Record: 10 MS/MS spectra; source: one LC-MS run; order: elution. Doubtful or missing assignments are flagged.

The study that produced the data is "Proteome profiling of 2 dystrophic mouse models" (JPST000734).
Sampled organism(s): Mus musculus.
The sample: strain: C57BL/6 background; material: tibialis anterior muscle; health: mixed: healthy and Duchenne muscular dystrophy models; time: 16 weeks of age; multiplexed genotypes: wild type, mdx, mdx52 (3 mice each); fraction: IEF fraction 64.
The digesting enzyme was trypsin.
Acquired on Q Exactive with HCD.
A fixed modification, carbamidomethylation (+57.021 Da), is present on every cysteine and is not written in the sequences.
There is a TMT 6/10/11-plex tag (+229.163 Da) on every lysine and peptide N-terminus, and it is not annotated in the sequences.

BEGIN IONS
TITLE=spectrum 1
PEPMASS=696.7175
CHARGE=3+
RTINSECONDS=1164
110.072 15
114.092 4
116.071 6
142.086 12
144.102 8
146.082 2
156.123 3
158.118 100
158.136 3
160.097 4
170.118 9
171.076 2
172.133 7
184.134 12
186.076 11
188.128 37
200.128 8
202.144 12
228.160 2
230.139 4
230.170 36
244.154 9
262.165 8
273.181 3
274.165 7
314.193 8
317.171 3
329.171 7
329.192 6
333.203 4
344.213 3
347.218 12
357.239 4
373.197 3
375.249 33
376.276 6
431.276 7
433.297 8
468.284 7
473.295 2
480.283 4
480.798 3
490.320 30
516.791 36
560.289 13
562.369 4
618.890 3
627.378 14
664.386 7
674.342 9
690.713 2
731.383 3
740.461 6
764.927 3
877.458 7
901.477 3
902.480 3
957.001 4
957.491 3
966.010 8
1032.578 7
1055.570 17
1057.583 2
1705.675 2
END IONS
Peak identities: 110.072 [imm. H], 230.170 [tag ion], 314.193 [y4^2], 344.213 [b1], 376.276 [y1], 433.297 [y2], 473.295 [y3-17], 490.320 [y3], 516.791 [b5^2], 560.289 [b3], 627.378 [y4], 674.342 [b8^2], 690.713 [precursor-17^3], 740.461 [y5], 1032.578 [b5], 1055.570 [y8]
Ranked matches:
1. NTDKN[Deamidated]GEELHGGK as its M+1 isotope: 0.90
Formula: C80[13C]12H150N21[15N]3O30
Share of listed intensity explained: 34%
From protein: Vacuolar protein sorting-associated protein 35 (Vps35, Q9EQH3)
Taxon: Mus musculus

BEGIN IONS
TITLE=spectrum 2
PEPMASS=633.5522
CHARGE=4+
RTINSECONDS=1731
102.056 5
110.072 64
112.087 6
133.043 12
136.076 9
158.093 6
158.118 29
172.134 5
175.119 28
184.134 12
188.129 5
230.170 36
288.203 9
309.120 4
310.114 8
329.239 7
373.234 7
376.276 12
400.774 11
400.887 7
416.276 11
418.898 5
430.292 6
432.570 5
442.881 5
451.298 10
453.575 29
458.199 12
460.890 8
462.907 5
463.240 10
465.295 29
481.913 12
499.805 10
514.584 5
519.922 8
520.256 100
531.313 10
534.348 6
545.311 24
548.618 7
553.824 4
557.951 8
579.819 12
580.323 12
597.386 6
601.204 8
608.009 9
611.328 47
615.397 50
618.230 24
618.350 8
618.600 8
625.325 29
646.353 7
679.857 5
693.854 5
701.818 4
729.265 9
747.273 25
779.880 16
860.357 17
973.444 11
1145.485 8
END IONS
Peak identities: 102.056 [imm. E], 110.072 [imm. H], 112.087 [imm. R-17], 133.043 [imm. C(cam)], 158.093 [y1-17], 175.119 [y1], 230.170 [tag ion], 310.114 [HGD internal], 329.239 [b1], 400.774 [b3^2], 458.199 [y4], 462.907 [b7^3], 465.295 [b4^2], 481.913 [b8^3], 520.256 [b9^3], 545.311 [b5^2], 557.951 [b10^3], 601.204 [y5-17], 618.230 [y5], 625.325 [b6^2], 693.854 [b7^2], 729.265 [y6-18], 747.273 [y6], 779.880 [b9^2], 860.357 [y7], 973.444 [y8], 1145.485 [y10]
Ranked matches:
1. VNKECCHGDLLECAD[Dehydrated]DR: 0.45
2. VNKECCHGDLLECADD[Dehydrated]R: 0.45
Positional isomers that this scan does not fully resolve.
From protein: Albumin (Alb, P07724)
Taxon: Mus musculus

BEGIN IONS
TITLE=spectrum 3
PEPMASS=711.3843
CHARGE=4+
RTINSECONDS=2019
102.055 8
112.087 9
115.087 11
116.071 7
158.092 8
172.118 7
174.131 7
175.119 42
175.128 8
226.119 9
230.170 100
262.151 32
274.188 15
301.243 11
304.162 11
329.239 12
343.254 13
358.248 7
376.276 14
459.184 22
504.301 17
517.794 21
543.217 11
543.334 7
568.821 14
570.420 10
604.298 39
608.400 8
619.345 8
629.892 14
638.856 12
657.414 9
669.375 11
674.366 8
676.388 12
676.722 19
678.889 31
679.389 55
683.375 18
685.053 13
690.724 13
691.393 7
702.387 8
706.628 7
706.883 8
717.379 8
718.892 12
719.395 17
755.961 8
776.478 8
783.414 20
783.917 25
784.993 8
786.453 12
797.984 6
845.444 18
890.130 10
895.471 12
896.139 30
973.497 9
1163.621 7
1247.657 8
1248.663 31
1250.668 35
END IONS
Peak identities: 102.055 [imm. E], 112.087 [imm. R-17], 158.092 [y1-17], 175.119 [y1], 230.170 [tag ion], 262.151 [y2], 358.248 [b2^2], 504.301 [b4^2], 517.794 [y7^2], 568.821 [b5^2], 619.345 [b6^2], 638.856 [y9^2], 674.366 [b7-18^2], 683.375 [b7^2], 706.628 [precursor-18^4], 706.883 [precursor-17^4], 718.892 [b8^2], 719.395 [b8^2 isotope], 783.414 [b9^2], 783.917 [b9^2 isotope], 895.471 [b11-18^2], 1163.621 [y8]
Ranked matches:
1. QKYEETQAELEASQKESR as its M+1 isotope: 0.90
Formula: C113[13C]12H204N29[15N]3O42
Share of listed intensity explained: 41%
From protein: Myosin-4 (Myh4, Q5SX39)
Taxon: Mus musculus

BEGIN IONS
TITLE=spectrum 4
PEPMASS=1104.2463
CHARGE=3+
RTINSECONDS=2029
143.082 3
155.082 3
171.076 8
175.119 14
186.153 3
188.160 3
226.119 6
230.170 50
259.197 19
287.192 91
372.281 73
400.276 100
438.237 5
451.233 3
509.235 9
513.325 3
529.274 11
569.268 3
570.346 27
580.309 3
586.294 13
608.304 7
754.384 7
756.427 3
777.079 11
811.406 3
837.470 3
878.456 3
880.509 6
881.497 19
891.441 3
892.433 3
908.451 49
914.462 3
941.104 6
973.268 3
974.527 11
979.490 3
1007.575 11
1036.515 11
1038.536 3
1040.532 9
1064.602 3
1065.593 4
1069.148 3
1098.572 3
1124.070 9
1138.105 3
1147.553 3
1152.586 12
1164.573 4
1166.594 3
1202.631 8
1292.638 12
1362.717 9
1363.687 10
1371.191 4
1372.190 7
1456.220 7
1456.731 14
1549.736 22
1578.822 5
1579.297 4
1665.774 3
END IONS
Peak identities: 143.082 [P[Oxidation]G-28 internal], 155.082 [GP internal], 171.076 [P[Oxidation]G internal], 175.119 [y1], 226.119 [GPA internal], 230.170 [tag ion], 259.197 [a1], 287.192 [b1], 372.281 [a2], 400.276 [b2], 438.237 [PP[Oxidation]GAV internal], 451.233 [PAGPAG internal], 509.235 [P[Oxidation]GPP[Oxidation]GA internal], 513.325 [b3], 529.274 [y5], 569.268 [y6-17], 570.346 [b4], 586.294 [y6], 754.384 [y8], 811.406 [y9], 837.470 [b7], 881.497 [b15^2], 891.441 [y10-17], 908.451 [y10], 974.527 [b17^2], 979.490 [y11], 1007.575 [b9], 1036.515 [y12], 1064.602 [b10], 1098.572 [precursor-17^3], 1124.070 [y23^2], 1138.105 [b21^2], 1147.553 [y13-17], 1152.586 [y24^2], 1164.573 [y13], 1292.638 [y15], 1363.687 [y16], 1371.191 [y29^2], 1456.220 [y31^2], 1456.731 [y31^2 isotope], 1549.736 [y18]
Ranked matches:
1. GLP[Oxidation]GPP[Oxidation]GAVGPAGKDGEAGAQGAPGPAGPAGER: 0.70
2. something unlisted: 0.30

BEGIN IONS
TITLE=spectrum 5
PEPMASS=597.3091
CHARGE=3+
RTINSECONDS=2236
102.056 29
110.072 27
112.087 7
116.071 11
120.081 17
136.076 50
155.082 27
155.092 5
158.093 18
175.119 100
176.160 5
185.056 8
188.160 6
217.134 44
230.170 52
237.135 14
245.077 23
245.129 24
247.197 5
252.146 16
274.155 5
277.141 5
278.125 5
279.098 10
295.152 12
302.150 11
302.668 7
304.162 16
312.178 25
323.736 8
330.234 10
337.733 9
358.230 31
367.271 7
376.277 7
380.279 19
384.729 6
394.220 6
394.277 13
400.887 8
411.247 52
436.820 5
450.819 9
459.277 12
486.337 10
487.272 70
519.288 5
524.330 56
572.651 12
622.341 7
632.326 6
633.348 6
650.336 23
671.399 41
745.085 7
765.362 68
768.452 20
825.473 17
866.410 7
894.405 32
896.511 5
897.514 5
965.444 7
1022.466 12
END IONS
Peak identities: 102.056 [imm. E], 110.072 [imm. H], 112.087 [imm. R-17], 120.081 [imm. F], 136.076 [imm. Y], 155.082 [GP internal], 158.093 [y1-17], 175.119 [y1], 217.134 [PF-28 internal], 230.170 [tag ion], 237.135 [VH internal], 245.077 [DE internal], 245.129 [PF internal], 279.098 [YD internal], 295.152 [y2-17], 302.150 [GPF internal], 312.178 [y2], 330.234 [a1], 358.230 [b1], 384.729 [y6^2], 394.220 [y3-17], 411.247 [y3], 459.277 [a2], 487.272 [b2], 524.330 [y4], 622.341 [a3], 632.326 [b3-18], 650.336 [b3], 671.399 [y5], 765.362 [b4], 768.452 [y6], 825.473 [y7], 866.410 [a5], 894.405 [b5], 896.511 [y8], 897.514 [y8 isotope], 965.444 [b6], 1022.466 [b7]
Ranked matches:
1. QEYDEAGPFIVHR: 0.75
2. something unlisted: 0.25

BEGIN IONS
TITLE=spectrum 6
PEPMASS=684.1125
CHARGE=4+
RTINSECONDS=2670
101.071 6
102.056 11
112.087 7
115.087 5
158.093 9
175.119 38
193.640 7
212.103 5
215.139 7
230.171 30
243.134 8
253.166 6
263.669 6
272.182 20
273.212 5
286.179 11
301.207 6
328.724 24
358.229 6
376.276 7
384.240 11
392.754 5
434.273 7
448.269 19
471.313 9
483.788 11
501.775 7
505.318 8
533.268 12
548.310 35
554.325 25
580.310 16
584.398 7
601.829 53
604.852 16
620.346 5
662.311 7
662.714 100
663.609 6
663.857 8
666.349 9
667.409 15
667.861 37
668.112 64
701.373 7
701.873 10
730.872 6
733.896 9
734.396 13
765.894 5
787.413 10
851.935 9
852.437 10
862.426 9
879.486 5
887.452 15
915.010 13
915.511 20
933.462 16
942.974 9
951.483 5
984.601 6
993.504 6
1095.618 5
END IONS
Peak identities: 101.071 [imm. Q], 102.056 [imm. E], 112.087 [imm. R-17], 158.093 [y1-17], 175.119 [y1], 193.640 [b1^2], 230.171 [tag ion], 286.179 [b3^2], 533.268 [y4], 554.325 [b3-17], 580.310 [b8^2], 601.829 [y10^2], 662.311 [y5], 666.349 [y11^2], 667.409 [b4-17], 667.861 [precursor-64^4], 668.112 [precursor-64^4 isotope], 701.373 [b10^2], 701.873 [b10^2 isotope], 730.872 [y12^2], 765.894 [b11^2], 787.413 [y13^2], 851.935 [y14^2], 852.437 [y14^2 isotope], 862.426 [y7], 887.452 [y15^2], 933.462 [y8], 942.974 [y16-17^2], 951.483 [y16^2], 1095.618 [b8-64]
Ranked matches:
1. RANLM[Oxidation]QAEIEELRASLEQTER as its M+1 isotope: 0.99
Formula: C110[13C]4H195N34[15N]O40S
Share of listed intensity explained: 52%
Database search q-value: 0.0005
From protein: Myosin-4 (Myh4, Q5SX39)
Taxon: Mus musculus

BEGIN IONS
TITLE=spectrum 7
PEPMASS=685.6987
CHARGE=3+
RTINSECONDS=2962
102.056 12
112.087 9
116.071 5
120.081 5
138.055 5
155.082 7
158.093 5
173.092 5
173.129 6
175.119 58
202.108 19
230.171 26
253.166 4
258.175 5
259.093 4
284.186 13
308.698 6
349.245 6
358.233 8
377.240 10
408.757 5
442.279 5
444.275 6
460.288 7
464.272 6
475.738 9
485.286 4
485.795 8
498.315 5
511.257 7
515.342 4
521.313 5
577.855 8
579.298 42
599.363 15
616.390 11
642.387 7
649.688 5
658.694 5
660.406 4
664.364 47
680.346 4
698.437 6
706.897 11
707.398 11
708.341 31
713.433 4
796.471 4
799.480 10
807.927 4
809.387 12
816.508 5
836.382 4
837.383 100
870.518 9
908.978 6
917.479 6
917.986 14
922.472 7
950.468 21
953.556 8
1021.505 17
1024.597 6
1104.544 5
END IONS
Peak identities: 102.056 [imm. E], 112.087 [imm. R-17], 120.081 [imm. F], 155.082 [AT-18 internal], 158.093 [y1-17], 173.092 [AT internal], 175.119 [y1], 230.171 [tag ion], 258.175 [y4^2], 259.093 [EE internal], 308.698 [y5^2], 349.245 [a1], 358.233 [y6^2], 377.240 [b1], 408.757 [y7^2], 442.279 [TALR internal], 444.275 [y8^2], 464.272 [b2], 498.315 [y4-17], 515.342 [y4], 579.298 [b3], 599.363 [y5-17], 616.390 [y5], 664.364 [precursor-64^3], 680.346 [a4], 698.437 [y6-17], 708.341 [b4], 799.480 [y7-17], 809.387 [a5], 816.508 [y7], 837.383 [b5], 870.518 [y8-17], 922.472 [a6], 950.468 [b6], 1021.505 [b7], 1104.544 [b8-64]
Ranked matches:
1. FSN[Deamidated]EEIAM[Oxidation]ATVTALRR: 0.99
Formula: C85[13C]4H148N23[15N]O29S
Precursor error: +3.6 ppm
Share of listed intensity explained: 73%
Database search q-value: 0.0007

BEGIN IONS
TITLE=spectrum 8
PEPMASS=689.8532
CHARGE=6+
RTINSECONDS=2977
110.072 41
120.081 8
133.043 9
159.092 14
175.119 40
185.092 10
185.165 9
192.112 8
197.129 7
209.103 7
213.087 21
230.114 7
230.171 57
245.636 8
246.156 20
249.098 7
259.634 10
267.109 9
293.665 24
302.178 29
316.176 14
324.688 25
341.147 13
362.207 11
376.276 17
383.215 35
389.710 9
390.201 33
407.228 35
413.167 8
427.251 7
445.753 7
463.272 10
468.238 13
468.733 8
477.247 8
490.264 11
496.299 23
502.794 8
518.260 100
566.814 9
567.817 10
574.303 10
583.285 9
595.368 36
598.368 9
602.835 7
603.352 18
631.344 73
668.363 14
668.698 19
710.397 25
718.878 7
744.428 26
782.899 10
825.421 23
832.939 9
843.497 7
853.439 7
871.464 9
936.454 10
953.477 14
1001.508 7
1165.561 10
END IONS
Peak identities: 110.072 [imm. H], 133.043 [imm. C(cam)], 159.092 [imm. W], 175.119 [y1], 185.092 [PD-28 internal], 192.112 [y3^2], 209.103 [HA internal], 213.087 [PD internal], 230.171 [tag ion], 246.156 [y2], 249.098 [HE-18 internal], 267.109 [HE internal], 341.147 [PDQ internal], 362.207 [a1], 383.215 [y3], 390.201 [b1], 468.238 [y8-18^2], 468.733 [y8-17^2], 477.247 [y8^2], 490.264 [a2], 496.299 [y4], 518.260 [b2], 583.285 [y10^2], 595.368 [y5], 603.352 [a3], 631.344 [b3], 710.397 [y6], 744.428 [b4], 825.421 [y7], 843.497 [b5], 936.454 [y8-17], 953.477 [y8], 1165.561 [y10]
Ranked matches:
1. CQILVSDIDYKHPLHEWTCLPDQN[Deamidated]DVIHAR as its M+2 isotope: 0.90
Formula: C177[13C]8H285N47[15N]2O54S2
Share of listed intensity explained: 67%
From protein: Nebulin (Neb, A0A571BF58)
Taxon: Mus musculus

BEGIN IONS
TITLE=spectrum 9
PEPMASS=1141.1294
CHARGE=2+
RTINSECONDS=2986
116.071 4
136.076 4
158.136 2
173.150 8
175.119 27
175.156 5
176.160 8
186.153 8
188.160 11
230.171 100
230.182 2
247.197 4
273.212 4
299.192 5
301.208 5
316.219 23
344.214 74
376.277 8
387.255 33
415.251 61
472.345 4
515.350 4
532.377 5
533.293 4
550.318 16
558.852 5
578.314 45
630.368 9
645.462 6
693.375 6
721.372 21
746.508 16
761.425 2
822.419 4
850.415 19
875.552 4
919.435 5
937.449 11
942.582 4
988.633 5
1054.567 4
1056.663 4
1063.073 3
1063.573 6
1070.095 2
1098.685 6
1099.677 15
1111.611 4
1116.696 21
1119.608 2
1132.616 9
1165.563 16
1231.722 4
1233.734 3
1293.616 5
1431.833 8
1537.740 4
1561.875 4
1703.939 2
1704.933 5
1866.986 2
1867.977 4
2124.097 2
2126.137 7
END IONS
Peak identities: 136.076 [imm. Y], 175.119 [y1], 230.171 [tag ion], 316.219 [a1], 344.214 [b1], 387.255 [a2], 415.251 [b2], 515.350 [y2-17], 532.377 [y2], 550.318 [a3], 558.852 [y7^2], 578.314 [b3], 645.462 [y3], 693.375 [a4], 721.372 [b4], 746.508 [y4], 822.419 [a5], 850.415 [b5], 875.552 [y5], 919.435 [b6-18], 937.449 [b6], 988.633 [y6], 1098.685 [y7-18], 1099.677 [y7-17], 1116.696 [y7], 1132.616 [precursor-17^2], 1165.563 [b8], 1231.722 [y8], 1293.616 [b9], 1431.833 [y10], 1703.939 [y12]
Ranked matches:
1. NAYE[Methyl]ESLDQLETLKR: 0.90
Formula: C94[13C]8H167N23[15N]2O33
Precursor error: +3.3 ppm
Share of listed intensity explained: 79%
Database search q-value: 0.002

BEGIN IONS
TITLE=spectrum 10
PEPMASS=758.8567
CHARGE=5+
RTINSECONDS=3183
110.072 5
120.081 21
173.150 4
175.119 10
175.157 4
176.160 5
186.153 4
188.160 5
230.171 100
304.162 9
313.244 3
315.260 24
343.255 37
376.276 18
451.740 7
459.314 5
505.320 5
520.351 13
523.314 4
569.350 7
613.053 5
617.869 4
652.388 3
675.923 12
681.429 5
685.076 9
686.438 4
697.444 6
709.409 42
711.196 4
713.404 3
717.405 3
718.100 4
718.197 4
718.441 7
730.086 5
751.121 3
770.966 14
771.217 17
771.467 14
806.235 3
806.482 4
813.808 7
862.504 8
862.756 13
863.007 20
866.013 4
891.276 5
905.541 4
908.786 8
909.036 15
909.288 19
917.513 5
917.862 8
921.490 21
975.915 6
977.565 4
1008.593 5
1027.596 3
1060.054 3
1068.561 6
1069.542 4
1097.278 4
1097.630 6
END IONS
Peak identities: 120.081 [imm. F], 230.171 [tag ion], 315.260 [a1], 343.255 [b1], 376.276 [y1], 505.320 [y2], 520.351 [b5^2], 569.350 [b3], 613.053 [b10^3], 652.388 [y3], 675.923 [b8^2], 685.076 [b12^3], 697.444 [PELK internal], 709.409 [y4], 718.100 [b13^3], 718.441 [b13^3 isotope], 751.121 [b14^3], 813.808 [y15^3], 921.490 [y6], 1068.561 [y7]
Ranked matches:
1. LPELKPVDKESEVVLKFPDGFEK as its M+1 isotope: 0.99
Formula: C163[13C]20H295N32[15N]5O47
Share of listed intensity explained: 55%
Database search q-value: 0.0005
From protein: ATP-binding cassette sub-family F member 3 (Abcf3, Q8K268)
Taxon: Mus musculus